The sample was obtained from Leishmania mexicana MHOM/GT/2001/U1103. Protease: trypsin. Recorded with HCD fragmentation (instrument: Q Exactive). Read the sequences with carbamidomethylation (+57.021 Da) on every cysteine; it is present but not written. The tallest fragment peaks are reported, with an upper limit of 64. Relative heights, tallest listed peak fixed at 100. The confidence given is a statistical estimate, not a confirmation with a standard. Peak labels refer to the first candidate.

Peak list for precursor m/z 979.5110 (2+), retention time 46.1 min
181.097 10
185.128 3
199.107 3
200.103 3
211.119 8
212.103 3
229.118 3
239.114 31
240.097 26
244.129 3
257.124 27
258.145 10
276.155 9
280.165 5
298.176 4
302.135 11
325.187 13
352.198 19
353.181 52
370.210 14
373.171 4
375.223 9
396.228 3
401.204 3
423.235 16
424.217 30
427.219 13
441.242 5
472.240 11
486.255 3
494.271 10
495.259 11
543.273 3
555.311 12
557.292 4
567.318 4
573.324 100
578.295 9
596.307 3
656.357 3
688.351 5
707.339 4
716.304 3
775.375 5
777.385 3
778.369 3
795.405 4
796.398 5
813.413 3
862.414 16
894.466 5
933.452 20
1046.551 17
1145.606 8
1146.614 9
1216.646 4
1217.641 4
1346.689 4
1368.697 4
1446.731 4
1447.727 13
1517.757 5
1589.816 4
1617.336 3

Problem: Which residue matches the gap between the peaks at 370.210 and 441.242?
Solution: Subtraction gives 71.032, which matches the residue mass of alanine (A) (71.037).

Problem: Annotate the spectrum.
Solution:
276.155: y2
375.223: y3
573.324: y5
688.351: y6
775.375: y7
862.414: y8
933.452: y9
1145.606: y11
1216.646: y12
1446.731: y14
1517.757: y15
257.124: b2
370.210: b3
441.242: b4
813.413: b8
258.145: y2-H2O
555.311: y5-H2O
239.114: b2-H2O
240.097: b2-NH3
352.198: b3-H2O
353.181: b3-NH3
423.235: b4-H2O
424.217: b4-NH3
494.271: b5-H2O
495.259: b5-NH3
596.307: b6-NH3
795.405: b8-H2O
894.466: b9-H2O
181.097: int. PT-H2O
185.128: int. LA
199.107: int. PT
229.118: int. VE
244.129: int. AAT
280.165: int. PTV-H2O
298.176: int. PTV
302.135: int. ATE
373.171: int. AATE
401.204: int. TEAV
427.219: int. PTVE
1146.614: y11 isotope
1217.641: y12 isotope

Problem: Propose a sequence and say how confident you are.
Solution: QQLAATEAVIASSDPTVEK (prob. 99%)

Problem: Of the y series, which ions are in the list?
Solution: y2, y3, y5, y6, y7, y8, y9, y11, y12, y14 and y15.

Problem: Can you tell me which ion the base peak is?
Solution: The ion y5 accounts for m/z 573.324: the last 5 residues (PTVEK), charge 1+.

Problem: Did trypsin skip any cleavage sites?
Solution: No site was missed.

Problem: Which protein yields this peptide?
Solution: Uncharacterized protein (LMXM_22_0730, E9AVQ7), residues 164 to 182.